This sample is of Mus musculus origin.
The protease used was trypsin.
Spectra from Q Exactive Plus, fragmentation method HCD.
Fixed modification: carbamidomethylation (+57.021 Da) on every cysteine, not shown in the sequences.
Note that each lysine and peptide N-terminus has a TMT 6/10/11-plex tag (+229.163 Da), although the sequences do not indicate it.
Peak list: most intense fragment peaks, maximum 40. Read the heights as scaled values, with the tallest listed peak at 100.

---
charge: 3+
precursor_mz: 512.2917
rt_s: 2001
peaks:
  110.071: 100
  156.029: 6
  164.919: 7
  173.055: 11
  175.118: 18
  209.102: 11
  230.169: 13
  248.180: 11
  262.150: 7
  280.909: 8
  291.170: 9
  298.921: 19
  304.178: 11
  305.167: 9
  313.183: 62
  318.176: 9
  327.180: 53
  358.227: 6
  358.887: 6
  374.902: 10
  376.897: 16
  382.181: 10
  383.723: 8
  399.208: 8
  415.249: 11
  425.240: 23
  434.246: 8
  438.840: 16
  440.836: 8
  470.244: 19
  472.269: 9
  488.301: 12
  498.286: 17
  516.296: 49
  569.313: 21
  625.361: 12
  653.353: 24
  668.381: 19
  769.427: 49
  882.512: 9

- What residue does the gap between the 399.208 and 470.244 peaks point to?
  The two peaks differ by 71.036; this matches alanine (A), residue mass 71.037.

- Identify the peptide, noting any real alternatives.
  QGTHITVVAHSR
Certainty: confident

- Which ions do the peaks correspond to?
  immonium H (110.071) | y1 (175.118) | internal AH (209.102) | tag ion (230.169) | y2 (262.150) | b4-H2O 2+ (318.176) | b4 2+ (327.180) | b1 (358.227) | y3-NH3 (382.181) | b5 2+ (383.723) | y3 (399.208) | b2 (415.249) | b6-H2O 2+ (425.240) | b6 2+ (434.246) | y4 (470.244) | a3 (488.301) | b3-H2O (498.286) | b3 (516.296) | y5 (569.313) | a4 (625.361) | b4 (653.353) | y6 (668.381) | y7 (769.427) | y8 (882.512)